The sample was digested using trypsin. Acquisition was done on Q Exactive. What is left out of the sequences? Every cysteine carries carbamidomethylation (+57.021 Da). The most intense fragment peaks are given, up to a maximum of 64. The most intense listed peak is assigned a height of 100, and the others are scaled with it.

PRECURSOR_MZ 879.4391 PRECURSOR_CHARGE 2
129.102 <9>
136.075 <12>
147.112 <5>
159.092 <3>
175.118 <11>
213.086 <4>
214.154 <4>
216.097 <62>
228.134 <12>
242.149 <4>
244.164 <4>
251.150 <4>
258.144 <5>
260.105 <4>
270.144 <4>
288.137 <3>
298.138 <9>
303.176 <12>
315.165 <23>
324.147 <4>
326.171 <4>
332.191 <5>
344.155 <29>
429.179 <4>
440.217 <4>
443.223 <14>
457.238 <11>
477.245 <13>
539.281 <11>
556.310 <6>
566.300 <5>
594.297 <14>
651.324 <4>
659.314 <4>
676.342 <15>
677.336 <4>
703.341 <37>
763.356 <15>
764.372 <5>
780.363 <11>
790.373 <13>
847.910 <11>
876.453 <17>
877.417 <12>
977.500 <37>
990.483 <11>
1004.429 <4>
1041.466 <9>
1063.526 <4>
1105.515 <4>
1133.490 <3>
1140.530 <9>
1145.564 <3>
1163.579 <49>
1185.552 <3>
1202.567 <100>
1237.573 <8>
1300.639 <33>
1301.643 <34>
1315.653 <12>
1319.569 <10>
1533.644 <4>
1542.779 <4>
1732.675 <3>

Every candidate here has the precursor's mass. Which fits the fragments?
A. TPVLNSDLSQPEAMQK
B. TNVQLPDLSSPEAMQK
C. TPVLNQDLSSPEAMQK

Candidate B.

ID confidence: 99%
Marked peaks: 129.102 [y1-H2O] | 147.112 [y1] | 213.086 [internal-PD] | 214.154 [internal-QL-CO] | 216.097 [b2] | 228.134 [internal-VQ] | 242.149 [internal-QL] | 258.144 [y2-NH3] | 260.105 [internal-MQ] | 298.138 [b3-NH3] | 315.165 [b3] | 326.171 [internal-LPD] | 429.179 [internal-PEAM] | 443.223 [b4] | 477.245 [y4] | 539.281 [b5-NH3] | 556.310 [b5] | 703.341 [y6] | 790.373 [y7] | 990.483 [y9] | 1105.515 [y10] | 1185.552 [y11-NH3] | 1202.567 [y11] | 1315.653 [y12] | 1542.779 [y14]